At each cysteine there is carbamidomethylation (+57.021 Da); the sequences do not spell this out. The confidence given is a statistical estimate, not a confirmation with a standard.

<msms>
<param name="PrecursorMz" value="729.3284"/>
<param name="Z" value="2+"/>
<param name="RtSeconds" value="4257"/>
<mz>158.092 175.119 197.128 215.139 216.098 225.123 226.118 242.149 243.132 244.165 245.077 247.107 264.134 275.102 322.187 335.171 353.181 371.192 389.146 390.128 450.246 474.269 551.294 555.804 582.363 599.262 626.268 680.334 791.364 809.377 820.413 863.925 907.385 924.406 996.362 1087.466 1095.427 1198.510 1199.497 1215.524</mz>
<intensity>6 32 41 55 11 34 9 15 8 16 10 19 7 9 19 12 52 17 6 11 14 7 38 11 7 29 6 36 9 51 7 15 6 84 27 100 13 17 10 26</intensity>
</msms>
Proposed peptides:
* ELQYDEETQFR - secure, 99%
PTMs: none | Chemical formula: C63H92N16O24 | Monoisotopic mass: 1456.6470 Da | Precursor mass error: -3.3 ppm | Intensity explained: 70% | Observed mass: 1456.642 Da | Residues whose order the peaks leave open: E1-L2
Peak assignments: y1-17 (158.092), y1 (175.119), a2 (215.139), b2-18 (225.123), int LQ (242.149), b2 (243.132), int DE (245.077), y2 (322.187), b3-18 (353.181), b3 (371.192), y3 (450.246), y4 (551.294), y9-18(2+) (599.262), y5 (680.334), y6-18 (791.364), y6 (809.377), y7 (924.406), y8 (1087.466), y9 (1215.524)

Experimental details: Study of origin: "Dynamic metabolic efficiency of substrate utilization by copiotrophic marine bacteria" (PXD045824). Species listed for the study: Alteromonas macleodii and Ruegeria pomeroyi DSS-3. Conditions of this sample: strain: DSS-3; material: cells; medium: acetate. Digestion enzyme: trypsin. Instrument = Orbitrap Fusion.